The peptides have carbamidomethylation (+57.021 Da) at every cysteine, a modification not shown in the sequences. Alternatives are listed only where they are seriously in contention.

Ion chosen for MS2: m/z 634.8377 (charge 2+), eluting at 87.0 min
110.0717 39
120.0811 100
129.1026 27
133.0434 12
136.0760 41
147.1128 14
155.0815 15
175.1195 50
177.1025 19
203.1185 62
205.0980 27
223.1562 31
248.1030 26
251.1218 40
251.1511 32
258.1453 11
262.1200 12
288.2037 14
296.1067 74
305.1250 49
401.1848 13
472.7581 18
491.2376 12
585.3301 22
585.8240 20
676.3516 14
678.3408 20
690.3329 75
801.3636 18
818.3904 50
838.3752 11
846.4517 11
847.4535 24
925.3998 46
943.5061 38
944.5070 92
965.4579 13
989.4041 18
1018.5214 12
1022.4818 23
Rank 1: HLMGVDDLLQK (possible, 60%); alternatively anything else (possible, 40%)
Peaks accounted for:
110.0717 39 immonium H
120.0811 100 unassigned
129.1026 27 y1-18
133.0434 12 unassigned
136.0760 41 unassigned
147.1128 14 y1
155.0815 15 unassigned
175.1195 50 unassigned
177.1025 19 unassigned
203.1185 62 unassigned
205.0980 27 unassigned
223.1562 31 a2
248.1030 26 unassigned
251.1218 40 unassigned
251.1511 32 b2
258.1453 11 y2-17
262.1200 12 unassigned
288.2037 14 unassigned
296.1067 74 unassigned
305.1250 49 unassigned
401.1848 13 unassigned
472.7581 18 unassigned
491.2376 12 unassigned
585.3301 22 unassigned
585.8240 20 unassigned
676.3516 14 unassigned
678.3408 20 unassigned
690.3329 75 unassigned
801.3636 18 unassigned
818.3904 50 unassigned
838.3752 11 unassigned
846.4517 11 unassigned
847.4535 24 unassigned
925.3998 46 unassigned
943.5061 38 unassigned
944.5070 92 unassigned
965.4579 13 unassigned
989.4041 18 unassigned
1018.5214 12 y9
1022.4818 23 unassigned

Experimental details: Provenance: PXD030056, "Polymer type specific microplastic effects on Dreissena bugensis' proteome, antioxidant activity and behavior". Sample source (organism): Dreissena rostriformis bugensis. Experimental condition: material: digestive gland. Protease used: trypsin. Acquisition was done on Q Exactive HF-X.